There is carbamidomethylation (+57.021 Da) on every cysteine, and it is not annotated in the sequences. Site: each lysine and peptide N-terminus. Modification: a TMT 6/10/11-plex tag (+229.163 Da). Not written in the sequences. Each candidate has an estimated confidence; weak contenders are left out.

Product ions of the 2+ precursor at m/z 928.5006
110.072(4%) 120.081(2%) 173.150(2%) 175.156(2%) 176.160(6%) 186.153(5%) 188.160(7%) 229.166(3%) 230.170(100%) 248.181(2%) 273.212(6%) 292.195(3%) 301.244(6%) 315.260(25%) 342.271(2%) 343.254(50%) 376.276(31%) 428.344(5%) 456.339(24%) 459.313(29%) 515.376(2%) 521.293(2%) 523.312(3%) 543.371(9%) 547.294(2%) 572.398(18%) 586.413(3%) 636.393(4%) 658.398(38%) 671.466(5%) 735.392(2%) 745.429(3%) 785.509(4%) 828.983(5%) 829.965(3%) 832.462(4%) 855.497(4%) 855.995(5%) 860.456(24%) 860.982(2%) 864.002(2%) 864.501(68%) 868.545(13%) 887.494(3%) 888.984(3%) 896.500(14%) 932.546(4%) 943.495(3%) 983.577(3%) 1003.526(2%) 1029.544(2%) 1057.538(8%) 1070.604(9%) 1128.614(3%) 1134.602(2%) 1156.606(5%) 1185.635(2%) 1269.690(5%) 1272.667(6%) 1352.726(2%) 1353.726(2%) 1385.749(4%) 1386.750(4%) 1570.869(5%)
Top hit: LLSDSDM[+15.9949]NVLM[+15.9949]K [0.99]
Modified residues: oxidation on M7 and oxidation on M11; Formula: C73[13C]8H140N16[15N]2O26S2; Intensity explained: 67%; From protein: Armadillo repeat-containing protein 8 (Armc8, Q9DBR3); Protein positions: 519-530; Observed mass: 1854.987 Da; Residues the ladder does not order: M7-V9
Marked peaks:
m/z 376.276: y1
m/z 523.312: y2
m/z 636.393: y3
m/z 343.254: b1
m/z 456.339: b2
m/z 543.371: b3
m/z 658.398: b4
m/z 745.429: b5
m/z 860.456: b6
m/z 459.313: y2-CH4SO
m/z 572.398: y3-CH4SO
m/z 671.466: y4-CH4SO
m/z 785.509: y5-CH4SO
m/z 932.546: y6-CH4SO
m/z 1134.602: y8-CH4SO
m/z 943.495: b7-CH4SO
m/z 1057.538: b8-CH4SO
m/z 1156.606: b9-CH4SO
m/z 1269.690: b10-CH4SO
m/z 315.260: a1
m/z 428.344: a2
m/z 515.376: a3
m/z 832.462: a6
m/z 896.500: precursor-CH4SO²⁺
m/z 230.170: whole tag

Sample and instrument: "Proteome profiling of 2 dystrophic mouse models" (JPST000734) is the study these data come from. Source species: Mus musculus. Conditions of this sample: strain: C57BL/6 background; material: tibialis anterior muscle; health: mixed: healthy and Duchenne muscular dystrophy models; multiplexed genotypes: wild type, mdx, mdx52 (3 mice each); fraction: IEF fraction 25. Digestion was done with trypsin. Recorded with HCD fragmentation (instrument: Q Exactive).